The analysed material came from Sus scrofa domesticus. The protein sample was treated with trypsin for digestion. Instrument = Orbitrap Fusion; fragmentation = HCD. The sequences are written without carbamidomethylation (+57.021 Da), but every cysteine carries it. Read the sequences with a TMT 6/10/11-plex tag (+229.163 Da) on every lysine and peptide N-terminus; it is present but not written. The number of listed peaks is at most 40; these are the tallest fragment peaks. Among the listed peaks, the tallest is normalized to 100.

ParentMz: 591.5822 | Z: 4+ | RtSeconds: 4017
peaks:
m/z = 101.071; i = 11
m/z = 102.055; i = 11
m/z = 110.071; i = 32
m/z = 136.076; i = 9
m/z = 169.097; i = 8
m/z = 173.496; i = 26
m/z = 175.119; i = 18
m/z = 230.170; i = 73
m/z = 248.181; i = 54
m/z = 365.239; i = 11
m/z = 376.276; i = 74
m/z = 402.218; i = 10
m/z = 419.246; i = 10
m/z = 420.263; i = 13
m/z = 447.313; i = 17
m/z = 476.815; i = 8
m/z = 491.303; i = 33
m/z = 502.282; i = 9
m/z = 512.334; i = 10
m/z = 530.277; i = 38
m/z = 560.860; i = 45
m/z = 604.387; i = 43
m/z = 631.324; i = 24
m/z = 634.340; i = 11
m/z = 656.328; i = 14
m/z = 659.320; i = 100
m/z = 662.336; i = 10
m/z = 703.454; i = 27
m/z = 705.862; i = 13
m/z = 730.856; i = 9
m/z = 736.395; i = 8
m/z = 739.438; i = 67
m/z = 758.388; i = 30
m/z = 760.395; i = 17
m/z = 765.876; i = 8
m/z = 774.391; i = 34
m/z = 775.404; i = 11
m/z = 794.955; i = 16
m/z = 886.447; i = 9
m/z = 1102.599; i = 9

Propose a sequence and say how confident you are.
1. DGQEVQPGDRVHIVIDK | 99%

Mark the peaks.
y1+ (376.276), y2+ (491.303), y3+ (604.387), y4+ (703.454), y11++ (739.438), b2+ (402.218), b3+ (530.277), b4+ (659.320), b5+ (758.388), b6+ (886.447), b10++ (656.328), b11++ (705.862), b12++ (774.391), y12-NH3++ (794.955), b12-NH3++ (765.876), a3+ (502.282), a4+ (631.324), int(PGDRVH) (662.336), immonium Q (101.071), immonium E (102.055), immonium H (110.071), whole tag (230.170)

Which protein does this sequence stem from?
Titin (A0A8D0P1X1), residues 2341 to 2357; the same sequence is also encoded elsewhere (other genes: 31).